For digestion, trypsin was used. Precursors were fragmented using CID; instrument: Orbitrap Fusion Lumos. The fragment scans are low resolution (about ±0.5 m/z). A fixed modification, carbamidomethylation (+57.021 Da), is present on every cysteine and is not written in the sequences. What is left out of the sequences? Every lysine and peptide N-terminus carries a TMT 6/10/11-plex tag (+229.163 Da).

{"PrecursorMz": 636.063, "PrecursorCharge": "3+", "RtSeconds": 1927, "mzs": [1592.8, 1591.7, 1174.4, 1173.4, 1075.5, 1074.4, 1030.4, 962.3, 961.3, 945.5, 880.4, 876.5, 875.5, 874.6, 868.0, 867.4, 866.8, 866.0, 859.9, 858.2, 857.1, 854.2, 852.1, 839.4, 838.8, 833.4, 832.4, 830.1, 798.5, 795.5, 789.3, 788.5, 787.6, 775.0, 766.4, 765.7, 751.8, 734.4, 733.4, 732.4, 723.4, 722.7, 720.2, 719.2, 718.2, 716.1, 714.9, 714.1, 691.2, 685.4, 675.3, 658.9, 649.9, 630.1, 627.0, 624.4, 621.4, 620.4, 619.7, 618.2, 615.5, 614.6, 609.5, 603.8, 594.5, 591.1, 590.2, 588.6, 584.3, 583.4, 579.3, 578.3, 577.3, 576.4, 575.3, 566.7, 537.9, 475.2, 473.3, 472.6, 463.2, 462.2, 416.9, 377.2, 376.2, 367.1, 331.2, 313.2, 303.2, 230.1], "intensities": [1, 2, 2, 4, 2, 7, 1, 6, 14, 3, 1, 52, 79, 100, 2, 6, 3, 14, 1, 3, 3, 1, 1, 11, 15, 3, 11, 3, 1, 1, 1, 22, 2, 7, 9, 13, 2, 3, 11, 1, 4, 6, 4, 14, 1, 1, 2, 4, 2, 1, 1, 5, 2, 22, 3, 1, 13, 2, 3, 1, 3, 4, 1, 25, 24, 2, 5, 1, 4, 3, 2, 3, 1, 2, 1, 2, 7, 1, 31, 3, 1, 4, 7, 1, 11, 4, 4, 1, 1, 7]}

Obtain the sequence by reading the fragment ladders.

Neutral mass 1905.167 Da (precursor m/z 636.063, 3+).

y ladder from the C-terminus, baseline water + proton = 19.018:
y1 376.2: +357.2 = K(+229.16)
y2 733.4: +357.2 = K(+229.16)
y4 945.5: +212.1 = a mass that would fit D + P, or L/I + V
From the last y ion to the whole peptide (MH+): 960.7 = an unassigned stretch

b ladder (N-terminus first), start = proton (1.007):
b1 331.2: +330.2 = T with the terminal +229.16
b2 462.2: +131.0 = M
b3 590.2: +128.0 = Q
b4 719.2: +129.0 = E
b6 961.3: +242.1 = a mass that would fit E + L/I, or N + Q
b7 1074.4: +113.1 = L/I
b8 1173.4: +99.0 = V
MH+ - H2O - last b ion: 714.8 = maybe K(+229.16) + K(+229.16)

These steps get as far as TMQE<gap 242.1>LVKK, leaving the gaps open. Each L may be isoleucine.

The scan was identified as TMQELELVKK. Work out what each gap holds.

LE weighs 242.127, for the gap of 242.1.
Whole peptide: calculated 1905.158 Da, measured 1905.167.

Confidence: 99%
What each peak is: b(1)+ = 331.2 | y(2)++ = 367.1 | y(1)+ = 376.2 | y(1)+ isotope = 377.2 | b(2)+ = 462.2 | b(2)+ isotope = 463.2 | y(4)++ = 473.3 | b(8)-H2O++ = 578.3 | b(3)+ = 590.2 | b(3)+ isotope = 591.1 | y(6)++ = 594.5 | parent-H2O+++ = 630.1 | y(7)++ = 658.9 | a(4)+ = 691.2 | b(4)+ = 719.2 | b(4)+ isotope = 720.2 | y(8)++ = 722.7 | y(2)+ = 733.4 | y(2)+ isotope = 734.4 | b(9)++ = 765.7 | y(9)++ = 788.5 | y(3)+ or b(5)+ = 832.4 | y(4)+ = 945.5 | b(6)+ = 961.3 | b(6)+ isotope = 962.3 | b(7)+ = 1074.4 | b(7)+ isotope = 1075.5 | b(8)+ = 1173.4 | b(8)+ isotope = 1174.4